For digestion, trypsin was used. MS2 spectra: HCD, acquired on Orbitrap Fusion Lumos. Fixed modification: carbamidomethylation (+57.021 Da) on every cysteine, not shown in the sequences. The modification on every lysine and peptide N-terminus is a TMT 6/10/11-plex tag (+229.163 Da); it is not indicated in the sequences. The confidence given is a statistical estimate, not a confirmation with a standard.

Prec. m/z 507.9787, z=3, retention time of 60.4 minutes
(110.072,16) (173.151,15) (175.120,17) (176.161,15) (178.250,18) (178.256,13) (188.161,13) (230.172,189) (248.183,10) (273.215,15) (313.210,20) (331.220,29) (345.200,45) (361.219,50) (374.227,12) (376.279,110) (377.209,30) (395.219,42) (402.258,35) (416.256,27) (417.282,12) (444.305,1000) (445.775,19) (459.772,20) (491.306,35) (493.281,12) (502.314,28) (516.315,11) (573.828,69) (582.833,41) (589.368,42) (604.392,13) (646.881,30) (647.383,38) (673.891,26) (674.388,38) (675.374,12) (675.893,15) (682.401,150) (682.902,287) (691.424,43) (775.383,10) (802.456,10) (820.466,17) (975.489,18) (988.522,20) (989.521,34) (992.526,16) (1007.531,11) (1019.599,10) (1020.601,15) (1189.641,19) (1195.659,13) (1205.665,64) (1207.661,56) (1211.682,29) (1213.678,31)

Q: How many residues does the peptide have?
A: The peptide has 7 residues.

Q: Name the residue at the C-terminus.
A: K, that is, lysine.

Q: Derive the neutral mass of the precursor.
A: Neutral mass = 3 × (m/z − 1.00728) = 1520.914 Da.

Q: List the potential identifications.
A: DKESLDK [99%]

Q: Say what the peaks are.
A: 230.17: whole tag | 345.20: b1 | 376.28: y1 | 416.26: b3^2 | 459.77: b4^2 | 491.31: y2 | 516.32: b5^2 | 573.83: b6^2 | 589.37: y6^2 | 604.39: y3 | 691.42: y4 | 802.46: y5-H2O | 820.47: y5

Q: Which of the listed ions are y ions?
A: y1, y2, y3, y4, y5 and y6.

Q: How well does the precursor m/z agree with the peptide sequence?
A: Theoretical m/z 507.9746; mass error +8.1 ppm.